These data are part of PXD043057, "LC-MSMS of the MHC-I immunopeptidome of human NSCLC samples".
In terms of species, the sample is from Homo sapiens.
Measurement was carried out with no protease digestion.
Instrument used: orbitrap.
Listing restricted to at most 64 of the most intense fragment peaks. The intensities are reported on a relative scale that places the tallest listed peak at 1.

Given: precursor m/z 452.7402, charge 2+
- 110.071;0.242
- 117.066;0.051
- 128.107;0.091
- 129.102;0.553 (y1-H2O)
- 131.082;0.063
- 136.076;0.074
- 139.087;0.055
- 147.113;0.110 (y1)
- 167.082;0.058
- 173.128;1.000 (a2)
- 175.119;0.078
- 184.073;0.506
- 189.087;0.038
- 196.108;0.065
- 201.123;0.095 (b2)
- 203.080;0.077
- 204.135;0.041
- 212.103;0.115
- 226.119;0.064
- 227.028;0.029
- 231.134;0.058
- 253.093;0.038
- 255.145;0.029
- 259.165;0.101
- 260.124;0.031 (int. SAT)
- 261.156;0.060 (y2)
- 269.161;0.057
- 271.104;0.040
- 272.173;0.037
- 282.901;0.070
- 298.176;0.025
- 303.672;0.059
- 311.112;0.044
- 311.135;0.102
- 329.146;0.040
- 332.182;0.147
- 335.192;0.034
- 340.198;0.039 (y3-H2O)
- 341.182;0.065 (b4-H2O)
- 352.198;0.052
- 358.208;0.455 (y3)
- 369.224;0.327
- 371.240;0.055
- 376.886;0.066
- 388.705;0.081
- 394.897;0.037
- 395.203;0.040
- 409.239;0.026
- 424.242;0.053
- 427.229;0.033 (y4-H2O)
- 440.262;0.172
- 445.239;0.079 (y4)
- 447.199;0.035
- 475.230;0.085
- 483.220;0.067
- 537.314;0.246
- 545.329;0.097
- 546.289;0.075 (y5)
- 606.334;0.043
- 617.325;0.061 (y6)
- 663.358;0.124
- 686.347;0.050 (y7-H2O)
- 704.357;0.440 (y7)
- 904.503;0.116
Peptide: TVSATSPNK [0.99]
PTMs: none
Formula: C37H65N11O15
Monoisotopic mass: 903.4662 Da
Mass error: -0.3 ppm
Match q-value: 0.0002
Species: Homo sapiens
Precursor neutral mass: 903.466 Da
Residues the ladder does not order: T1-V2